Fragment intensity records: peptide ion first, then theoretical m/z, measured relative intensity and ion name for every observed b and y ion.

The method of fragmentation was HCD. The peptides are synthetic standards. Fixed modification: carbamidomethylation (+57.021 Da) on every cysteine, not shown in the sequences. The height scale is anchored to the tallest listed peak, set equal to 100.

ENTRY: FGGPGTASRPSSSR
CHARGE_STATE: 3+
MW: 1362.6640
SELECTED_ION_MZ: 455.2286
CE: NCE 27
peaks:
[175.119,1] <y1> / [205.097,12] <b2> / [262.119,6] <b3> / [267.138,1] <y5^2>
[345.188,1] <y6^2> / [359.171,1] <b4> / [388.704,3] <y7^2> / [416.193,1] <b5>
[424.223,8] <y8^2> / [436.215,1] <y4> / [474.746,7] <y9^2> / [503.257,24] <y10^2>
[508.251,1] <b11^2> / [517.241,1] <b6> / [533.268,1] <y5> / [551.784,29] <y11^2>
[580.294,51] <y12^2> / [588.278,1] <b7> / [608.805,100] <y13^2> / [831.411,1] <b9>
END

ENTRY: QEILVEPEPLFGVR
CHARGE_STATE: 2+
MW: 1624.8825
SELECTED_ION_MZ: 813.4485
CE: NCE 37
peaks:
[175.119,14] <y1> / [258.108,52] <b2> / [274.187,2] <y2> / [331.209,6] <y3>
[371.193,40] <b3> / [409.232,1] <y7^2> / [457.758,1] <y8^2> / [478.277,6] <y4>
[484.277,6] <b4> / [583.345,1] <b5> / [591.361,1] <y5> / [688.414,52] <y6>
[712.388,1] <b6> / [817.457,3] <y7> / [914.509,100] <y8> / [1043.552,36] <y9>
[1142.620,30] <y10> / [1255.704,21] <y11> / [1368.789,9] <y12> / [1497.831,1] <y13>
END

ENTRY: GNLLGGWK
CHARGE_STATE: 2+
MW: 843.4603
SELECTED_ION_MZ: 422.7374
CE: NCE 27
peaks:
[147.113,10] <y1> / [172.072,55] <b2> / [280.663,1] <y5^2> / [285.156,27] <b3>
[333.192,6] <y2> / [337.205,2] <y6^2> / [390.214,7] <y3> / [394.227,1] <y7^2>
[398.240,1] <b4> / [447.235,100] <y4> / [560.319,64] <y5> / [673.403,33] <y6>
END

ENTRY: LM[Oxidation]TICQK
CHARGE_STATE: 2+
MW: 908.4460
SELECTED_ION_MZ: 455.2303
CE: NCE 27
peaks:
[147.113,26] <y1> / [261.127,25] <b2> / [275.171,6] <y2> / [362.174,8] <b3>
[398.688,7] <y6^2> / [435.202,27] <y3> / [548.286,21] <y4> / [649.334,100] <y5>
[796.369,32] <y6>
END

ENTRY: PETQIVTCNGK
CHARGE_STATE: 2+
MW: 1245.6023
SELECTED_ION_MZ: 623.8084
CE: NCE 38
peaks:
[147.113,65] <y1> / [204.134,32] <y2> / [227.103,98] <b2> / [318.177,34] <y3>
[328.150,75] <b3> / [456.209,30] <b4> / [478.208,38] <y4> / [569.293,15] <b5>
[579.255,100] <y5> / [678.324,79] <y6> / [791.408,43] <y7> / [919.467,27] <y8>
[1020.514,21] <y9>
END

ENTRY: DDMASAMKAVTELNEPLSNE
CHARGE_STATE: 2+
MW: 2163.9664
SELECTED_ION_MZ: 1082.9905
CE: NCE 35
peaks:
[148.060,4] <y1> / [231.061,7] <b2> / [262.103,15] <y2> / [349.135,21] <y3>
[362.102,19] <b3> / [433.139,13] <b4> / [462.219,3] <y4> / [520.171,7] <b5>
[559.272,100] <y5> / [561.252,2] <b11^2> / [591.208,20] <b6> / [688.315,4] <y6>
[722.248,11] <b7> / [803.858,9] <b15^2> / [850.343,3] <b8> / [921.380,32] <b9>
[1020.449,21] <b10> / [1121.497,4] <b11> / [1250.539,6] <b12> / [1363.623,2] <b13>
[1477.666,2] <b14> / [1606.709,2] <b15>
END

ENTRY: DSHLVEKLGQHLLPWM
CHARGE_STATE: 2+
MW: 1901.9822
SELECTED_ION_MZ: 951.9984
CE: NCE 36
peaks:
[150.058,4] <y1> / [336.138,45] <y2> / [340.125,94] <b3> / [433.190,100] <y3>
[453.209,61] <b4> / [546.274,14] <y4> / [552.278,29] <b5> / [554.293,1] <b10^2>
[622.823,11] <b11^2> / [676.363,2] <y11^2> / [679.365,19] <b12^2> / [681.320,16] <b6>
[735.907,14] <b13^2> / [784.433,2] <b14^2> / [796.417,3] <y6> / [809.415,6] <b7>
[894.485,1] <y15^2> / [922.499,6] <b8> / [979.521,3] <b9> / [981.497,1] <y8>
[1107.579,4] <b10> / [1222.677,1] <y10> / [1244.638,5] <b11> / [1351.719,2] <y11>
[1357.722,8] <b12> / [1450.787,1] <y12> / [1470.806,8] <b13>
END

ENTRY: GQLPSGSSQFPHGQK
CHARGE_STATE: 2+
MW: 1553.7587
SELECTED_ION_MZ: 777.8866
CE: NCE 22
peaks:
[186.087,24] <b2> / [275.171,1] <y2> / [299.171,18] <b3> / [332.193,4] <y3>
[396.224,1] <b4> / [566.305,12] <y5> / [612.294,1] <b12^2> / [627.310,2] <b7>
[628.805,100] <y12^2> / [685.347,30] <y13^2> / [704.834,1] <b14^2> / [713.373,5] <y6>
[714.342,2] <b8> / [841.432,2] <y7> / [842.400,2] <b9> / [928.464,4] <y8>
[989.469,7] <b10> / [1015.496,2] <y9> / [1072.517,3] <y10> / [1159.549,2] <y11>
[1223.580,3] <b12> / [1256.602,37] <y12> / [1280.602,1] <b13> / [1369.686,2] <y13>
END

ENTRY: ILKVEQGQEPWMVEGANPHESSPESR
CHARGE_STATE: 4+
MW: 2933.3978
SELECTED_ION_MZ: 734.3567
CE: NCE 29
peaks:
[175.119,6] <y1> / [227.175,13] <b2> / [262.151,18] <y2> / [355.270,4] <b3>
[356.224,2] <b6^2> / [448.764,3] <b8^2> / [454.339,7] <b4> / [464.710,9] <y8^2>
[499.231,2] <y14^3> / [513.236,24] <y9^2> / [561.811,6] <b10^2> / [570.257,9] <y10^2>
[575.278,7] <y5> / [583.381,8] <b5> / [605.776,6] <y11^2> / [634.287,59] <y12^2>
[637.288,63] <y17^3> / [654.851,8] <b11^2> / [662.310,20] <y6> / [698.808,82] <y13^2>
[711.440,10] <b6> / [720.371,7] <b12^2> / [748.342,100] <y14^2> / [768.461,4] <b7>
[791.353,20] <y7> / [813.862,76] <y15^2> / [896.520,12] <b8> / [903.417,6] <y24^3>
[906.902,23] <y16^2> / [928.412,7] <y8> / [955.429,46] <y17^2> / [1019.950,3] <y18^2>
[1139.508,8] <y10> / [1267.566,7] <y12> / [1308.695,6] <b11> / [1396.609,7] <y13>
[1439.735,2] <b12>
END

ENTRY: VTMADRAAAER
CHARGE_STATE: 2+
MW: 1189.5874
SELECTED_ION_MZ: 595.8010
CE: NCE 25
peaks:
[175.119,56] <y1> / [201.123,10] <b2> / [304.162,3] <y2> / [337.191,100] <y6^2>
[375.199,5] <y3> / [495.743,6] <y9^2> / [517.273,6] <y5> / [518.228,5] <b5>
[673.374,4] <y6> / [674.329,7] <b6> / [816.403,5] <b8> / [887.440,7] <b9>
[1016.483,51] <b10>
END

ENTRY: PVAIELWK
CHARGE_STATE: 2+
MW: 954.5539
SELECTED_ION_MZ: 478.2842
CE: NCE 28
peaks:
[147.113,8] <y1> / [197.128,42] <b2> / [268.166,13] <b3> / [333.192,12] <y2>
[381.250,3] <b4> / [429.758,1] <y7^2> / [446.276,7] <y3> / [510.292,6] <b5>
[575.319,8] <y4> / [623.376,7] <b6> / [688.403,12] <y5> / [759.440,100] <y6>
[809.456,1] <b7> / [858.508,29] <y7>
END

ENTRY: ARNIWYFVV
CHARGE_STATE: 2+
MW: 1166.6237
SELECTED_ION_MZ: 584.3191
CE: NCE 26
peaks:
[118.086,7] <y1> / [217.155,24] <y2> / [321.180,4] <b5^2> / [364.223,2] <y3>
[402.711,10] <b6^2> / [455.272,2] <b4> / [476.245,18] <b7^2> / [525.780,9] <b8^2>
[641.352,12] <b5> / [804.415,50] <b6> / [951.484,100] <b7> / [1050.552,18] <b8>
END

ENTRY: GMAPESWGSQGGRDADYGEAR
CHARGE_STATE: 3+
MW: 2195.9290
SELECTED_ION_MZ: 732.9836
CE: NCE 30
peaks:
[175.119,5] <y1> / [189.069,35] <b2> / [246.156,15] <y2> / [260.106,9] <b3>
[583.763,6] <y11^2> / [595.283,25] <y5> / [647.792,3] <y12^2> / [691.308,12] <y13^2>
[710.310,2] <y6> / [719.819,50] <y14^2> / [781.348,3] <y7> / [812.859,35] <y15^2>
[856.375,86] <y16^2> / [911.876,6] <b18^2> / [920.896,42] <y17^2> / [969.422,100] <y18^2>
[1004.941,22] <y19^2>
END